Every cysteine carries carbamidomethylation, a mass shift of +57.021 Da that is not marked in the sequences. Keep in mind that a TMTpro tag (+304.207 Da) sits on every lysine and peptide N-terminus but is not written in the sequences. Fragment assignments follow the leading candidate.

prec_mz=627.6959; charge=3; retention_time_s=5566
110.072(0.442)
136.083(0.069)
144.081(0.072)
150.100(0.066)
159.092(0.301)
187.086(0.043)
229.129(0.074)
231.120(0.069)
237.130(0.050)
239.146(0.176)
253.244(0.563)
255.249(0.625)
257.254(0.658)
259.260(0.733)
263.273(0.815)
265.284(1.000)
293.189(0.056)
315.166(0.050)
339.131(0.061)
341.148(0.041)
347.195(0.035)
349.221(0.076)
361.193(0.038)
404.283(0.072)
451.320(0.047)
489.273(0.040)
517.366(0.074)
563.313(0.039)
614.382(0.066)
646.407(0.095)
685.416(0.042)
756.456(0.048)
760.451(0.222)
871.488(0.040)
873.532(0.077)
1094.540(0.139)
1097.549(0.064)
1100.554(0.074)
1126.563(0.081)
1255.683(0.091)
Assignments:
451.320	y(1) +K
614.382	y(2) +Y
685.416	y(3) +A
756.456	y(4) +A
871.488	y(5) +D
404.283	b(1) +V
517.366	b(2) +I
646.407	b(3) +E
760.451	b(4) +N
873.532	b(5) +L
563.313	b(7)^2 +HD
110.072	imm H
Hits:
#1 VIENLHDAAYK - 99%
Elemental formula: C73[13C]14H139N17[15N]4O24
Theoretical neutral mass: 1880.0653 Da
Intensity explained: 17%
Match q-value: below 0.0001
Protein: Cytochrome b-c1 complex subunit 2, mitochondrial (LOC100750822, G3IGA2)
Position in protein: 173-183

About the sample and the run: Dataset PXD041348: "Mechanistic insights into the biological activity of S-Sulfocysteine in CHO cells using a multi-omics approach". Derived from Cricetulus griseus. enzyme=trypsin. Instrument used: timsTOF Pro.